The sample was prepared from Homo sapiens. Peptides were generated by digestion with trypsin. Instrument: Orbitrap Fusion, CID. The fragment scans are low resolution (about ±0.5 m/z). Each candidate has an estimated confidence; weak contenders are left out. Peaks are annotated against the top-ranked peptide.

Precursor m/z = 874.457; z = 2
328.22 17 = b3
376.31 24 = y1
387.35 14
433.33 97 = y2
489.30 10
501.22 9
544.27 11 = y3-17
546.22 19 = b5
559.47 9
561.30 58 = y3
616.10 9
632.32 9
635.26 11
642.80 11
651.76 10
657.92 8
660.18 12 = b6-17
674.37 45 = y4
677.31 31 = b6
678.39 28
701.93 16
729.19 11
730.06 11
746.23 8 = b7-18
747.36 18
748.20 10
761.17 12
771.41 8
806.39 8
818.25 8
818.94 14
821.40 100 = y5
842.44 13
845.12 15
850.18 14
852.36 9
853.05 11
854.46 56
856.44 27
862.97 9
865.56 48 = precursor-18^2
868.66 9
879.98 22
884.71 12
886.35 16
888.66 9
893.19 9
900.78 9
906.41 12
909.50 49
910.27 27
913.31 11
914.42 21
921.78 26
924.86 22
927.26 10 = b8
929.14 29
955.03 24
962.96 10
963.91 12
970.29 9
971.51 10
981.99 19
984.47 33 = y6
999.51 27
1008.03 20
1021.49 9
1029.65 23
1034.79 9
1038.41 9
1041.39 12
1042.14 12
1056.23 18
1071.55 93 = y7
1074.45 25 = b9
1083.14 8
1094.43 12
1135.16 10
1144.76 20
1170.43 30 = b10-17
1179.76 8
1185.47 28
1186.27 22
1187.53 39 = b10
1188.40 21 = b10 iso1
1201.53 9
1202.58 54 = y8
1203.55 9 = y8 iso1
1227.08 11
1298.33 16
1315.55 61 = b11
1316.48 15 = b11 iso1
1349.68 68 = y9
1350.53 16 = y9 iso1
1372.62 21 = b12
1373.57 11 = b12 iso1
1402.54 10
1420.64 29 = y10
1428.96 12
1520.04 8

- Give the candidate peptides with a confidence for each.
  NNVAFMSYFLQGK(tmt)
Certainty: very strong

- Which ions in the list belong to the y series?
  y1, y2, y3, y4, y5, y6, y7, y8, y9 and y10.

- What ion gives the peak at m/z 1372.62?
  The peak at m/z 1372.62 comes from b12, that is, the first 12 residues (NNVAFMSYFLQG), charge 1+.